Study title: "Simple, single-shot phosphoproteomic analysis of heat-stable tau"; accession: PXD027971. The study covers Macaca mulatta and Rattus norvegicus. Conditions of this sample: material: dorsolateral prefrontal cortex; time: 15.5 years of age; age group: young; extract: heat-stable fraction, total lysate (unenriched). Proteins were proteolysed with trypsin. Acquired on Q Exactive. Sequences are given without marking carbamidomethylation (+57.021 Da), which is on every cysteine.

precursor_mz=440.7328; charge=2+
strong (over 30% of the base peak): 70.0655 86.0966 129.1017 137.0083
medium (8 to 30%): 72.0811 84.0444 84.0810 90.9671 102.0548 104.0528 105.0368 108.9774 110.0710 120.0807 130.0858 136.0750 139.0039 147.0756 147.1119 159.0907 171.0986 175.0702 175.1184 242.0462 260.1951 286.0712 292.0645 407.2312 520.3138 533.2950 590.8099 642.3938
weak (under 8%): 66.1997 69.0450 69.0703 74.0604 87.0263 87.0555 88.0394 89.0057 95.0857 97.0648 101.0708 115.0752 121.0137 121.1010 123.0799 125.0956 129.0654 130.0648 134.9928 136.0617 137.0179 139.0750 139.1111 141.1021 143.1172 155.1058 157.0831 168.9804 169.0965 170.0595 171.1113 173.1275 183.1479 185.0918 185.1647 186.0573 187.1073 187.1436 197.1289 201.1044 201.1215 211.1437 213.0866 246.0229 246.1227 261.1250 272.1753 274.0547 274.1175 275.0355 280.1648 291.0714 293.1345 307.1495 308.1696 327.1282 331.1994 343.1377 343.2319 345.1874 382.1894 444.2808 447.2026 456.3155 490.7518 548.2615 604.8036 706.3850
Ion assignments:
147.1119  y1 +K
260.1951  y2 +L
407.2312  y3 +M[Oxidation]
520.3138  y4 +L
706.3850  y5 +W
175.0702  b2 +SS
129.1017  y1-H2O
130.0858  y1-NH3
343.2319  y3-CH4SO
456.3155  y4-CH4SO
642.3938  y5-CH4SO
345.1874  y5-NH3^2+
343.1377  b3-H2O
147.0756  a2
447.2026  internal-WLM[Oxidation]
84.0810  imm. K-NH3
86.0966  imm. L/I
104.0528  imm. M
159.0907  imm. W
Best match: SSWLM[Oxidation]LK
Confidence: 99%
Mods: oxidation on M5 | Formula: C40H65N9O11S | Theoretical neutral mass: 879.4524 Da | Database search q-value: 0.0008 | Order not fixed by the main ion series: none